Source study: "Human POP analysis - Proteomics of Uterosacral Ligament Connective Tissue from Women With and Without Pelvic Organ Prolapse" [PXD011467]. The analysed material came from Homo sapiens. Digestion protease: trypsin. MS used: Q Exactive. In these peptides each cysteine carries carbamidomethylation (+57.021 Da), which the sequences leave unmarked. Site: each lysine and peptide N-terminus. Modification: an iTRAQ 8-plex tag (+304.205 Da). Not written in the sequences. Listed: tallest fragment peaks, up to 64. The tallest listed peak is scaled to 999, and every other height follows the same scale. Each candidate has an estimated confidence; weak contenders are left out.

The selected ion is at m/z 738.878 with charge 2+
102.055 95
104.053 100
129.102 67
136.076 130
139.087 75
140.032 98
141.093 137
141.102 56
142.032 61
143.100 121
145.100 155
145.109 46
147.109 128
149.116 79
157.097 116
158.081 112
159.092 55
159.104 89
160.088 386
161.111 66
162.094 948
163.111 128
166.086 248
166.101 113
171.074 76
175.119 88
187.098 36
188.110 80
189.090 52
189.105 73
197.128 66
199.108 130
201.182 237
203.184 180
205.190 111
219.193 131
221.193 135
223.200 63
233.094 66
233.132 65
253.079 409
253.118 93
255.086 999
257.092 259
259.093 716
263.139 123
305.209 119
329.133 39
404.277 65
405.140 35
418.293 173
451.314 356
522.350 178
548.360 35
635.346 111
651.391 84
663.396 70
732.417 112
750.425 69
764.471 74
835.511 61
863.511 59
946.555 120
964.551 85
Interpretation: LSASSLTMESF
Confidence in the match: probable
Mods: only the fixed ones; Chemical formula: C57[13C]7H105N14[15N]O22S; Protein: Heterogeneous nuclear ribonucleoprotein U (HNRNPU, Q00839); Residues: 306-316; Protein's organism: Homo sapiens; Residues whose order the peaks leave open: S2-S4, M8-E9
Annotated peaks: {"y_1": 166.086, "y_2": 253.118, "b_1": 418.293, "b_4": 663.396, "b_5": 750.425, "b_6": 863.511, "b_7": 964.551, "b_5-H2O": 732.417, "b_7-H2O": 946.555, "a_3": 548.360, "a_6": 835.511, "Imm-E": 102.055, "Imm-M": 104.053, "intact tag": 305.209}